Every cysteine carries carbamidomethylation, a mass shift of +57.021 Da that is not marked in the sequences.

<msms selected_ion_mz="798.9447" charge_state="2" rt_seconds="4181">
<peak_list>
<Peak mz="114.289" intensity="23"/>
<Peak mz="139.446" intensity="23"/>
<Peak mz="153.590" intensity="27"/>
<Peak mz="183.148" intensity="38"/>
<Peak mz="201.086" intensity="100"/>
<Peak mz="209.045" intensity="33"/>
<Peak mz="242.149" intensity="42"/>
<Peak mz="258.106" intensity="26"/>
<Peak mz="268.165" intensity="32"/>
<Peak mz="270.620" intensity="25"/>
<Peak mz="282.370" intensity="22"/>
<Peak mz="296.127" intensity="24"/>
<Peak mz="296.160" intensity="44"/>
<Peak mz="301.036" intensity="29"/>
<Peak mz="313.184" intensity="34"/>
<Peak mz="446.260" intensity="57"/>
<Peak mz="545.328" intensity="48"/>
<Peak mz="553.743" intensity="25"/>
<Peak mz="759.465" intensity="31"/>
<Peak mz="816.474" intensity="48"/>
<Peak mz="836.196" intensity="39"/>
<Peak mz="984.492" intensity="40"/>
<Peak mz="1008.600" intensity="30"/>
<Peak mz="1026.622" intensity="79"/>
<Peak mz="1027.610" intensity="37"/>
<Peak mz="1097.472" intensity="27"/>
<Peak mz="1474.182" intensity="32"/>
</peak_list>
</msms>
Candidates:
1. EALQEPIGTIVN[+0.9840]AIK (medium, 80%)
Precursor neutral mass: 1595.875 Da
Fragment assignments: 201.086 is b2+, 242.149 is internal LQ, 258.106 is internal QE, 268.165 is internal PIG, 296.160 is b3-H2O+, 313.184 is internal ALQ, 446.260 is y4+, 545.328 is y5+, 759.465 is y7+, 816.474 is y8+, 1008.600 is y10-H2O+, 1026.622 is y10+

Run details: The sample under study is from Nitrospira moscoviensis. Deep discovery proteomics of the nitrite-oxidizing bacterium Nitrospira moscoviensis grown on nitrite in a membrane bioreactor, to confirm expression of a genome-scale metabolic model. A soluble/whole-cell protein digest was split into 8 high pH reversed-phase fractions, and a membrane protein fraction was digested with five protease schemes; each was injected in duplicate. Experimental condition: run type: fraction series; strain: M-1; genome: NZ_CP011801.1; material: cells; medium: NOB mineral salts medium with nitrite; setting: membrane bioreactor, steady state; extract: soluble protein fraction, high pH reversed-phase fractionated; fraction: high pH fraction 3. The proteins were cleaved with trypsin. The measurements were made on Q Exactive.